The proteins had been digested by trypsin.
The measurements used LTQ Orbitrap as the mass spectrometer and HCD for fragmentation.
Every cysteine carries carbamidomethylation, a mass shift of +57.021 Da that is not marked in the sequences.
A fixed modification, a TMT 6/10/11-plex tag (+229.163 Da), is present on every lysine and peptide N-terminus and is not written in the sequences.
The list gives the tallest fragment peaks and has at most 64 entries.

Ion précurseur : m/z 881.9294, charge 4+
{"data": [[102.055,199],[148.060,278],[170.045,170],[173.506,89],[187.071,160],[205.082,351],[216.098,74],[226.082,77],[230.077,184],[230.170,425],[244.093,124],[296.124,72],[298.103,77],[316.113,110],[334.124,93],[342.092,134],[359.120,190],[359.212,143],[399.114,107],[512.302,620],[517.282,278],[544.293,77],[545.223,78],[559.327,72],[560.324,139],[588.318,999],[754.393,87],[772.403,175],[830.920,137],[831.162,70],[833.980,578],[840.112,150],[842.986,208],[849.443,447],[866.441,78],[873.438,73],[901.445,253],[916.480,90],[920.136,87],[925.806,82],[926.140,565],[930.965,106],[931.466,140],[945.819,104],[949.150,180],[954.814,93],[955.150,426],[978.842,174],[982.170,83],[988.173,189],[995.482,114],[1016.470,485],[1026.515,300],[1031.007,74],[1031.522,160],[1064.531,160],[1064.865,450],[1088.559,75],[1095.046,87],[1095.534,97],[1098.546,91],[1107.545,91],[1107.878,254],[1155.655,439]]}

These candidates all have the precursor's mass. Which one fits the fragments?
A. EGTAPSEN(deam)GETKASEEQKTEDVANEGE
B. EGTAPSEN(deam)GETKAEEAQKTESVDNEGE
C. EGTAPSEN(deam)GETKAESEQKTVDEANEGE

Choice B (EGTAPSEN(deam)GETKAEEAQKTESVDNEGE). Matched b and y ions by option: 15 for A, 21 for B and 15 for C.

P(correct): 0.98
Interpreted peaks:
  102.06 immonium E
  148.06 y_1
  187.07 y_2-H2O
  205.08 y_2
  216.10 int. NE-CO
  226.08 int. NE-H2O
  230.08 int. DN
  230.17 intact tag
  244.09 int. NE
  316.11 y_3-H2O
  334.12 y_3
  359.12 int. DNE
  359.21 b_1
  517.28 b_3
  560.32 a_4
  588.32 b_4
  754.39 b_6-H2O
  772.40 b_6
  830.92 b_12²⁺
  849.44 b_18³⁺
  866.44 b_13²⁺
  901.45 b_7
  926.14 b_20³⁺
  930.97 b_14²⁺
  931.47 b_14²⁺+i
  955.15 b_21³⁺
  988.17 b_22³⁺
  995.48 b_15²⁺
  1016.47 b_8
  1026.52 b_23³⁺
  1031.01 b_16²⁺
  1064.53 b_24³⁺
  1064.87 b_24³⁺+i
  1107.55 b_25³⁺
  1107.88 b_25³⁺+i